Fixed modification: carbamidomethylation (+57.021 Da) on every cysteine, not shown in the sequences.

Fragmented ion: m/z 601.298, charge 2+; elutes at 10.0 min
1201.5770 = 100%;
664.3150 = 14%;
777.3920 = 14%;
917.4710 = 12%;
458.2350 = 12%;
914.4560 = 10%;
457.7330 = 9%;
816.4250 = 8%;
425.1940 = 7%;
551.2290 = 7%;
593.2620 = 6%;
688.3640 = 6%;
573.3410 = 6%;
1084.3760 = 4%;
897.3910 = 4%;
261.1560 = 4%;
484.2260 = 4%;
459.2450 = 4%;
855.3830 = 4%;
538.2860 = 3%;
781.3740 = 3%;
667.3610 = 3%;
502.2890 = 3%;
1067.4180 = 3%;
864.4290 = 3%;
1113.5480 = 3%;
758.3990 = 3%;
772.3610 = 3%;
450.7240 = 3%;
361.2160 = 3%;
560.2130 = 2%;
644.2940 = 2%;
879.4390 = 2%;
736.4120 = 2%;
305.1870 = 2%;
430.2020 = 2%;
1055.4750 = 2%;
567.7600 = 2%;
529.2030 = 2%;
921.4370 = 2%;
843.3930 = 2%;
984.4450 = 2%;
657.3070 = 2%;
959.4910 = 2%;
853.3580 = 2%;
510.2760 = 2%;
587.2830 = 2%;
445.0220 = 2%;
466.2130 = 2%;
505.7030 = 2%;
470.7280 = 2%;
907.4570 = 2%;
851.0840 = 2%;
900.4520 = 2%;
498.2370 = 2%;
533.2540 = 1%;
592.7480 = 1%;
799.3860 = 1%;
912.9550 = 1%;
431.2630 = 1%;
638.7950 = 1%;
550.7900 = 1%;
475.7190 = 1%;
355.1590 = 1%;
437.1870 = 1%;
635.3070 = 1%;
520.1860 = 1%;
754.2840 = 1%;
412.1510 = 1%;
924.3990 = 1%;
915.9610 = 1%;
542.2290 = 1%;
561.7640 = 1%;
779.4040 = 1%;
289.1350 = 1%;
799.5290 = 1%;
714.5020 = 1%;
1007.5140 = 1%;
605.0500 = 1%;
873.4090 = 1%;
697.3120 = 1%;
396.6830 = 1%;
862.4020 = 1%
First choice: TWHIQACSAK
Confidence in the match: near certain
Alternatives: none
Modifications: only the fixed ones
Calculated mass: 1200.5710 Da
Share of listed intensity explained: 19%
Cleavages seen: 6 of 9
Protein match: ADP-ribosylation factor-like protein 3 (AM587_10001320, W2M668)
Residues: 151-160
Precursor neutral mass: 1200.581 Da
Order taken from the database: T1-W2, Q5-C7
Peak annotations:
ion	m/z
y3	305.1870
b3	425.1940
y8++	457.7330
b4	538.2860
y6	664.3150
y7	777.3920
b7	897.3910
y8	914.4560
b8	984.4450
b9	1055.4750

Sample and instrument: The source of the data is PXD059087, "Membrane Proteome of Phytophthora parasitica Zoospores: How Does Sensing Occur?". Sample organism: Phytophthora nicotianae. The proteins underwent trypsin digestion. Source instrument: timsTOF Pro.